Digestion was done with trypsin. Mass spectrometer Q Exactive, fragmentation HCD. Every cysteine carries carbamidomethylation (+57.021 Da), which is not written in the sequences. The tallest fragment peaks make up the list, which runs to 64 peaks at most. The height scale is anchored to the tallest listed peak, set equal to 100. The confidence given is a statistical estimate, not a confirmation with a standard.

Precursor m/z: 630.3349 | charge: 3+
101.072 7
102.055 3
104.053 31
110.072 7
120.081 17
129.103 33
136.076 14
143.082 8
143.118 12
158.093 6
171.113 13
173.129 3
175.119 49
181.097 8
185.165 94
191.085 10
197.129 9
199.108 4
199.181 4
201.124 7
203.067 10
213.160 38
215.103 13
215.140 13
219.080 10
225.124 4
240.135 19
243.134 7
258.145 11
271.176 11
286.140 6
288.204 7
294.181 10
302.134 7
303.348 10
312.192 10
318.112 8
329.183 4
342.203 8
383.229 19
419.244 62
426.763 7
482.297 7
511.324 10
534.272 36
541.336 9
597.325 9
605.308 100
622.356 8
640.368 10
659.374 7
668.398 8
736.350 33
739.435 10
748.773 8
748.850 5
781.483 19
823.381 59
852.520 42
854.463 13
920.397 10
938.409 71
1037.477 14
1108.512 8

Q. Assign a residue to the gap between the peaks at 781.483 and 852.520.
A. The distance between the peaks is 71.037, which fits the residue mass of alanine (A), 71.037.

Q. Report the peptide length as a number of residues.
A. 17 amino acid residues.

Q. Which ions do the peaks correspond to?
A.
605.31 → y5
185.17 → a2
938.41 → y8
419.24 → y3
823.38 → y7
175.12 → y1
852.52 → b8
213.16 → b2
534.27 → y4
736.35 → y6
104.05 → immonium M
240.14 → int(EK-H2O)
781.48 → b7
383.23 → int(PTLA)
1037.48 → y9
215.10 → int(VD)
171.11 → int(AV)
215.14 → int(TL)
143.12 → int(AV-CO)
271.18 → y2-NH3
258.15 → int(EK)
219.08 → int(SM)
294.18 → int(PTL-H2O)
312.19 → int(PTL)
920.40 → y8-H2O
191.09 → int(SM-CO)
203.07 → int(DS)
597.33 → int(PTLAVD)
197.13 → int(TL-H2O)
668.40 → b6
1108.51 → y10
318.11 → int(MAD)
342.20 → b3
181.10 → int(PT-H2O)
482.30 → int(PTLAV)
288.20 → y2
426.76 → b8²⁺
302.13 → int(VDS)
158.09 → y1-NH3
286.14 → int(AVD)
199.11 → int(PT)
102.06 → immonium E

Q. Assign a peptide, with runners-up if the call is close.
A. LVEKPTLAVDSMADMLR
Confidence: 99%

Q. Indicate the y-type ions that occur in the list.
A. y1, y2, y3, y4, y5, y6, y7, y8, y9 and y10.

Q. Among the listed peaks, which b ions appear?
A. b2, b3, b6, b7 and b8.